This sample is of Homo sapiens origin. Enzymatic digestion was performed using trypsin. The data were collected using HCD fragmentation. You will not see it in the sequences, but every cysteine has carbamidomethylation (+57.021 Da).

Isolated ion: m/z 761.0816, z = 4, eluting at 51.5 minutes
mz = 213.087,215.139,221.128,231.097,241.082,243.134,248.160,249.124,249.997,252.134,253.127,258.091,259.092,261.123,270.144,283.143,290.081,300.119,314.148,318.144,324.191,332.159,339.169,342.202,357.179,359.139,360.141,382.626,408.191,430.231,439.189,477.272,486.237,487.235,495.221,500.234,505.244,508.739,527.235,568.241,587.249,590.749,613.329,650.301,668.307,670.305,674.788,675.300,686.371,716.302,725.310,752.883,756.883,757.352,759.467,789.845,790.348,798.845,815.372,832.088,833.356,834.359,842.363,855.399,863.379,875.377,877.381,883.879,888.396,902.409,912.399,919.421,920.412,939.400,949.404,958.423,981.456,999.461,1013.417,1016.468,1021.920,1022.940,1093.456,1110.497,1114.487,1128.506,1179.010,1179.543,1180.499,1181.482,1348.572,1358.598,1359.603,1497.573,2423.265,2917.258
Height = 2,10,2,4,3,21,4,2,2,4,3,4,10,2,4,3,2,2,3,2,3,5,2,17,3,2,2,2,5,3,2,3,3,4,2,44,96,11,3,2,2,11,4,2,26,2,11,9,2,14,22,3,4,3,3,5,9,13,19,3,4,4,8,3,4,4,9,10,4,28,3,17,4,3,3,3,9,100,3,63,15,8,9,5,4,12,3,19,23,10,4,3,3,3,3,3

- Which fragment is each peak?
  248.16 -> y2+, 408.19 -> y3+, 505.24 -> y4+, 253.13 -> y4++, 668.31 -> y5+, 815.37 -> y6+, 902.41 -> y7+, 999.46 -> y8+, 500.23 -> y8++, 1128.51 -> y9+, 1358.60 -> y11+, 877.38 -> b7+, 439.19 -> b7++, 1093.46 -> b9+, 590.75 -> b10++, 1348.57 -> b12+, 674.79 -> b12++, 725.31 -> b13++, 798.85 -> b14++, 842.36 -> b15++, 1021.92 -> b18++, 487.24 -> y4-H2O+, 650.30 -> y5-H2O+, 981.46 -> y8-H2O+, 1110.50 -> y9-H2O+, 716.30 -> b13-H2O++, 789.85 -> b14-H2O++, 833.36 -> b15-H2O++, 883.88 -> b16-H2O++, 1013.42 -> b18-NH3++, 1179.01 -> b21-NH3++, 213.09 -> int TE-H2O, 221.13 -> int TF-CO, 231.10 -> int TE, 241.08 -> int EE-H2O, 249.12 -> int TF, 252.13 -> int PAT-H2O, 258.09 -> int PC, 259.09 -> int EE, 261.12 -> int YP, 270.14 -> int PAT, 290.08 -> int CE, 314.15 -> int PSF-H2O, 332.16 -> int PSF, 357.18 -> int SPAT, 359.14 -> int PCT, 360.14 -> int TEE, 495.22 -> int PSFY, 1359.60 -> y11+ 13C

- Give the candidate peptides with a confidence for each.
  KKCEESDSESPATFSTEEPSFYPCTK
Chance of being right: 99%

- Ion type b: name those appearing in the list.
  b7, b9, b10, b12, b13, b14, b15 and b18.

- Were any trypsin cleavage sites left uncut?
  2 missed, following K1 and K2.